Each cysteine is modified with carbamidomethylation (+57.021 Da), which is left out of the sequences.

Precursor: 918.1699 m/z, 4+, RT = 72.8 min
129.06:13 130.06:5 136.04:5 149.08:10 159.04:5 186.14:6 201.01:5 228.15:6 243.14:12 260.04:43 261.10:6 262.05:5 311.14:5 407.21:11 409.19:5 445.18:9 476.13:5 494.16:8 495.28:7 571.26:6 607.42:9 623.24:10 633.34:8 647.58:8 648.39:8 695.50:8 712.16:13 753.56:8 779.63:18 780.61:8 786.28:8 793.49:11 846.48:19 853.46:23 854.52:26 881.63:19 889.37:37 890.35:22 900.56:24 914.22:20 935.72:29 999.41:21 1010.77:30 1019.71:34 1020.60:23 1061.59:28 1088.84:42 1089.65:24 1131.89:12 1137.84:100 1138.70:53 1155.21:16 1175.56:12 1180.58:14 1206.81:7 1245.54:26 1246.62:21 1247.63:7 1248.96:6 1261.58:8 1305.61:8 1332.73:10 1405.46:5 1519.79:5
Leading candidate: MQFSFEEYEKAQNPAYFEGKPASLDEGAMAGAR (0.98)
Theoretical neutral mass: 3668.6552 Da
Cleavages seen: 9 of 32
From protein: IQ motif and SEC7 domain-containing protein 2 (Iqsec2, Q5DU25)
Residues: 380-412
Order not fixed by the main ion series: F5-N13, P14-A15, Y16-K20, A22-E26, G27-R33
Marked peaks: imm(Y) (136.04), y2-H2O (228.15), b2-NH3 (243.14), b2 (260.04), b3 (407.21), b4-H2O (476.13), b4 (494.16), b5-H2O or y13++ (623.24), y7 (633.34), y18++ (935.72), y28+++ or y20-H2O++ (1010.77), y20++ (1019.71), y30+++ (1088.84), y31+++ (1137.84), y32+++ (1180.58), y13 (1245.54), y13 isotope (1246.62), b21++ (1261.58)

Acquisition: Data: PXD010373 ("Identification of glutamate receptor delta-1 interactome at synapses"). Sample from Mus musculus. The sample: strain: Swiss; material: brain synaptic membrane fraction; time: postnatal day 15; extract: immunoprecipitation, on-bead tryptic digest. Proteins were digested with trypsin. Acquisition details: instrument Orbitrap Fusion Lumos, fragmentation HCD. Low-resolution MS/MS; allow 0.5 m/z on fragment masses.